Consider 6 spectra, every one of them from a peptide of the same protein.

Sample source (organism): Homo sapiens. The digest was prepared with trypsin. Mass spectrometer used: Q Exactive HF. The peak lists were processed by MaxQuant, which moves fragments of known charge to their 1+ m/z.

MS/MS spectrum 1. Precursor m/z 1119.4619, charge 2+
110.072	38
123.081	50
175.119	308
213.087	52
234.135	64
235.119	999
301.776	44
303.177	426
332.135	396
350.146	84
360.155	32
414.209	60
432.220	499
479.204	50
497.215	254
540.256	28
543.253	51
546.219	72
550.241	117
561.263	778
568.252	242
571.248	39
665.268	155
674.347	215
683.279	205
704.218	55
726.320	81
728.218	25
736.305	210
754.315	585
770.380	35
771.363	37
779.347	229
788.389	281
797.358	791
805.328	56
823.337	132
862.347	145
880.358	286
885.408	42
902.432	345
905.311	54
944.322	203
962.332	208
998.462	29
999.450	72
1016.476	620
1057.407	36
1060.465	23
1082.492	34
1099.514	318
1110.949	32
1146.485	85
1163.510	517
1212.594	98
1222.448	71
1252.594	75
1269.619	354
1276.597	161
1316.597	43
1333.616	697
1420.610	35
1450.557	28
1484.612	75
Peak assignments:
m/z 175.119: y1 +R
m/z 303.177: y2 +Q
m/z 432.220: y3 +E
m/z 561.263: y4 +E
m/z 674.347: y5 +I
m/z 788.389: y6 +N
m/z 902.432: y7 +N
m/z 1016.476: y8 +N
m/z 1163.510: y9 +M[Oxidation]
m/z 1276.597: y10 +L
m/z 1333.616: y11 +G
m/z 1484.612: y12 +C[Trioxidation]
m/z 235.119: b2 +HP
m/z 350.146: b3 +D
m/z 497.215: b4 +F
m/z 568.252: b5 +A
m/z 683.279: b6 +D
m/z 754.315: b7 +A
m/z 905.311: b8 +C[Trioxidation]
m/z 962.332: b9 +G
m/z 1222.448: b11 +LM[Oxidation]
m/z 414.209: y3-H2O
m/z 543.253: y4-H2O
m/z 770.380: y6-H2O
m/z 771.363: y6-NH3
m/z 885.408: y7-NH3
m/z 998.462: y8-H2O
m/z 999.450: y8-NH3
m/z 1099.514: y9-CH4SO
m/z 1146.485: y9-NH3
m/z 1212.594: y10-CH4SO
m/z 1269.619: y11-CH4SO
m/z 1316.597: y11-NH3
m/z 1420.610: y12-CH4SO
m/z 862.347: y15-H2O 2+
m/z 332.135: b3-H2O
m/z 479.204: b4-H2O
m/z 550.241: b5-H2O
m/z 665.268: b6-H2O
m/z 736.305: b7-H2O
m/z 944.322: b9-H2O
m/z 1057.407: b10-H2O
m/z 540.256: a5
m/z 726.320: a7
m/z 1110.949: p-NH3 2+
m/z 213.087: PD internal
m/z 360.155: PDF internal
m/z 546.219: PDFAD internal
m/z 110.072: immonium H
Peptide: HPDFADAC[Trioxidation]GLM[Oxidation]NNNIEEQR 90%

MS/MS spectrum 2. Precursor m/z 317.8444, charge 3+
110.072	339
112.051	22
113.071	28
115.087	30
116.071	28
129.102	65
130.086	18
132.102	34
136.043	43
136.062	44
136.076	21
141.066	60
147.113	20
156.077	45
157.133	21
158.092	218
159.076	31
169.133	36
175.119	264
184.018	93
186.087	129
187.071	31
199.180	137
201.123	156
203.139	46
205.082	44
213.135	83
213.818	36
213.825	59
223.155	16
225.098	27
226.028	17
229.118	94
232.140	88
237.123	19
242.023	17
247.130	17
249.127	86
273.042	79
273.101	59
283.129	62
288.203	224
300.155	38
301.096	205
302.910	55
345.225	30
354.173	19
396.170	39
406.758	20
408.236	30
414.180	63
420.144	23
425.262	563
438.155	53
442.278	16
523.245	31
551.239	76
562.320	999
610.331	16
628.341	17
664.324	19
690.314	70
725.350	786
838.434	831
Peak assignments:
m/z 175.119: y1 +R
m/z 288.203: y2 +I
m/z 425.262: y3 +H
m/z 213.135: y3 2+
m/z 562.320: y4 +H
m/z 725.350: y5 +M[Dioxidation]
m/z 838.434: y6 +L
m/z 664.324: b5
m/z 158.092: y1-NH3
m/z 408.236: y3-NH3
m/z 199.180: a2
m/z 273.101: M[Dioxidation]H-CO internal
m/z 301.096: M[Dioxidation]H internal
m/z 414.180: LM[Dioxidation]H internal
m/z 438.155: M[Dioxidation]HH internal
m/z 551.239: LM[Dioxidation]HH internal
m/z 110.072: immonium H
Peptide: LLM[Dioxidation]HHIR 90%

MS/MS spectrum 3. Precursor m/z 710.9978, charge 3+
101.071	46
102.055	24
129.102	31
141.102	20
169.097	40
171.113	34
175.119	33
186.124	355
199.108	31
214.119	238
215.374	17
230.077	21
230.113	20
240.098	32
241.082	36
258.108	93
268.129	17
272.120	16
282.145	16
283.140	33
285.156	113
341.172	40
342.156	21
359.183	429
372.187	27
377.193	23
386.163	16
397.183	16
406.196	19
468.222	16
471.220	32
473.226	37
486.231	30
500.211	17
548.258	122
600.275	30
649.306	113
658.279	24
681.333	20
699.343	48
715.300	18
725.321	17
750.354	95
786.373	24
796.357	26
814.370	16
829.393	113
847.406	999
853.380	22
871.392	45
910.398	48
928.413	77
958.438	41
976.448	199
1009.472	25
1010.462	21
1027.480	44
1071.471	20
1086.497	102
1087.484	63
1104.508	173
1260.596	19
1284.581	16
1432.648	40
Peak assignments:
m/z 175.119: y1 +R
m/z 377.193: y2 +W[Oxidation]
m/z 548.258: y4 +GN
m/z 649.306: y5 +T
m/z 750.354: y6 +T
m/z 847.406: y7 +P
m/z 976.448: y8 +E
m/z 1104.508: y9 +Q
m/z 1260.596: y11 +GV
m/z 1432.648: y13 +GD
m/z 214.119: b2 +NV
m/z 285.156: b3 +A
m/z 372.187: b4 +S
m/z 486.231: b6 +GG
m/z 600.275: b8 +GG
m/z 699.343: b9 +V
m/z 871.392: b11 +GD
m/z 928.413: b12 +G
m/z 1027.480: b13 +V
m/z 1284.581: b15 +QE
m/z 359.183: y2-H2O
m/z 473.226: y3-H2O
m/z 829.393: y7-H2O
m/z 958.438: y8-H2O
m/z 1086.497: y9-H2O
m/z 1087.484: y9-NH3
m/z 814.370: y16-H2O 2+
m/z 268.129: b3-NH3
m/z 468.222: b6-H2O
m/z 681.333: b9-H2O
m/z 853.380: b11-H2O
m/z 910.398: b12-H2O
m/z 1009.472: b13-H2O
m/z 1010.462: b13-NH3
m/z 186.124: a2
m/z 171.113: VA internal
m/z 199.108: PT internal
m/z 230.077: GDG internal
m/z 230.113: QE-CO internal
m/z 240.098: QE-H2O internal
m/z 258.108: QE internal
m/z 471.220: PTTGN internal
m/z 101.071: immonium Q
m/z 102.055: immonium E
Peptide: NVASGGGGVGDGVQEPTTGNW[Oxidation]R 90%

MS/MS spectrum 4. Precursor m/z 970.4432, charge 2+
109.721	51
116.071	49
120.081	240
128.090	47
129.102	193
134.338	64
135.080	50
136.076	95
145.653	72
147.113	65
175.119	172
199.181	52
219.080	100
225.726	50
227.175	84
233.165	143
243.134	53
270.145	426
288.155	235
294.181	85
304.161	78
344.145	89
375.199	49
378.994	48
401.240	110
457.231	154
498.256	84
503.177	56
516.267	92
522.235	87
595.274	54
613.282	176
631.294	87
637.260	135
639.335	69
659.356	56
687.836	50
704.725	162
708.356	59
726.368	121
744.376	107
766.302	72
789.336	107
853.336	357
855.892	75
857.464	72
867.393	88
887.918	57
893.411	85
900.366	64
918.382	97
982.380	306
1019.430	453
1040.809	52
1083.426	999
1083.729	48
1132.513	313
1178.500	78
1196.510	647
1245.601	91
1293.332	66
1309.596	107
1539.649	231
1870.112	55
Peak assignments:
m/z 175.119: y1 +R
m/z 304.161: y2 +Q[Deamidated]
m/z 375.199: y3 +A
m/z 522.235: y4 +M[Oxidation]
m/z 637.260: y5 +D
m/z 766.302: y6 +E
m/z 853.336: y7 +S
m/z 982.380: y8 +E
m/z 1083.426: y9 +T
m/z 1196.510: y10 +L
m/z 1309.596: y11 +L
m/z 1539.649: y13 +DD
m/z 288.155: b3 +SSL
m/z 401.240: b4 +L
m/z 516.267: b5 +D
m/z 631.294: b6 +D
m/z 744.376: b7 +L
m/z 857.464: b8 +L
m/z 789.336: y7-CH4SO
m/z 918.382: y8-CH4SO
m/z 1019.430: y9-CH4SO
m/z 1132.513: y10-CH4SO
m/z 1178.500: y10-H2O
m/z 1245.601: y11-CH4SO
m/z 270.145: b3-H2O
m/z 498.256: b5-H2O
m/z 613.282: b6-H2O
m/z 726.368: b7-H2O
m/z 199.181: LL-CO internal
m/z 219.080: M[Oxidation]A internal
m/z 227.175: LL internal
m/z 344.145: LDD internal
m/z 457.231: LLDD internal
Peptide: SSLLDDLLTESEDM[Oxidation]AQ[Deamidated]R 99%

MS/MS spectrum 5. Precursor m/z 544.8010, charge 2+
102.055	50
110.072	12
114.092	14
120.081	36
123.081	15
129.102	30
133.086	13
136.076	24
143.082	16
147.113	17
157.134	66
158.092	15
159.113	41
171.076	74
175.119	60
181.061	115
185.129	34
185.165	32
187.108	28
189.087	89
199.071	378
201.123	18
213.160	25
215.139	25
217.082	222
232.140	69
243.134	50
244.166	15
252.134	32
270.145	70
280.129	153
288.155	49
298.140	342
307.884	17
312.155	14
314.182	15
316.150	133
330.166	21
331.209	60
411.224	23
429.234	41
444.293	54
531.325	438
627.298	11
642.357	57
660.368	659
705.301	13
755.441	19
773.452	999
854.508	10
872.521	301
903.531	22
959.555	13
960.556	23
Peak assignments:
m/z 175.119: y1 +R
m/z 232.140: y2 +G
m/z 331.209: y3 +V
m/z 444.293: y4 +L
m/z 531.325: y5 +S
m/z 660.368: y6 +E
m/z 773.452: y7 +L
m/z 872.521: y8 +V
m/z 959.555: y9 +S
m/z 217.082: b2 +[Acetyl]-SS
m/z 316.150: b3 +V
m/z 429.234: b4 +L
m/z 158.092: y1-NH3
m/z 314.182: y3-NH3
m/z 642.357: y6-H2O
m/z 755.441: y7-H2O
m/z 854.508: y8-H2O
m/z 199.071: b2-H2O
m/z 298.140: b3-H2O
m/z 411.224: b4-H2O
m/z 627.298: b6-H2O
m/z 102.055: a1
m/z 189.087: a2
m/z 288.155: a3
m/z 159.113: SV-CO internal
m/z 185.165: VL-CO internal
m/z 187.108: SV internal
m/z 201.123: SL internal
m/z 213.160: VL internal
m/z 215.139: LE-CO internal
m/z 243.134: LE internal
m/z 312.155: LES-H2O internal
m/z 330.166: LES internal
Peptide: [Acetyl]-SSVLESLVGR 85%

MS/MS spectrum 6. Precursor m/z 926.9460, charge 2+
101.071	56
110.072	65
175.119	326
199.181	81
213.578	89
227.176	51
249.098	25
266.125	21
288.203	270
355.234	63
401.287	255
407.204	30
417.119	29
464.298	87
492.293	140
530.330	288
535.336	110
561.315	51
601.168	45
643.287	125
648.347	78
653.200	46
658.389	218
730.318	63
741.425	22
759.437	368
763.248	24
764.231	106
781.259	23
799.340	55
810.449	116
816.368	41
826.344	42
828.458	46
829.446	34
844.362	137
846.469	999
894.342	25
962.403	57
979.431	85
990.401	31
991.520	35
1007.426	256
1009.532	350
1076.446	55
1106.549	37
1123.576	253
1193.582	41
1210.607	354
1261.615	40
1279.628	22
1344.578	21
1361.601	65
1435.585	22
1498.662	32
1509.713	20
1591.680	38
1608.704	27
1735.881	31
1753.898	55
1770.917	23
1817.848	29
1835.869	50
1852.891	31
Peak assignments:
m/z 175.119: y1 +R
m/z 288.203: y2 +L
m/z 401.287: y3 +L
m/z 530.330: y4 +E
m/z 658.389: y5 +Q
m/z 759.437: y6 +T
m/z 846.469: y7 +S
m/z 1009.532: y8 +Y
m/z 1123.576: y9 +N
m/z 1210.607: y10 +S
m/z 1361.601: y11 +C[Trioxidation]
m/z 1498.662: y12 +H
m/z 227.176: b2 +II
m/z 355.234: b3 +Q
m/z 492.293: b4 +H
m/z 643.287: b5 +C[Trioxidation]
m/z 730.318: b6 +S
m/z 844.362: b7 +N
m/z 1007.426: b8 +Y
m/z 741.425: y6-H2O
m/z 828.458: y7-H2O
m/z 829.446: y7-NH3
m/z 991.520: y8-H2O
m/z 1106.549: y9-NH3
m/z 1193.582: y10-NH3
m/z 1344.578: y11-NH3
m/z 1608.704: y13-H2O
m/z 826.344: b7-H2O
m/z 990.401: b8-NH3
m/z 1076.446: b9-H2O
m/z 1435.585: b12-NH3
m/z 199.181: a2
m/z 464.298: a4
m/z 816.368: a7
m/z 979.431: a8
m/z 1852.891: p
m/z 266.125: QH internal
m/z 417.119: QHC[Trioxidation] internal
m/z 101.071: immonium Q
m/z 110.072: immonium H
Peptide: IIQHC[Trioxidation]SNYSTQELLR 90%

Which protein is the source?
Dynamin-1-like protein (DNM1L, O00429).

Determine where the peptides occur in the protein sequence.
SSVLESLVGR (39-48), LLMHHIR (292-298), IIQHCSNYSTQELLR (442-456), HPDFADACGLMNNNIEEQR (498-516), NVASGGGGVGDGVQEPTTGNWR (569-590), SSLLDDLLTESEDMAQR (693-709).

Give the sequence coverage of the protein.
The sequence coverage is 90 of 736 residues, equal to 12%.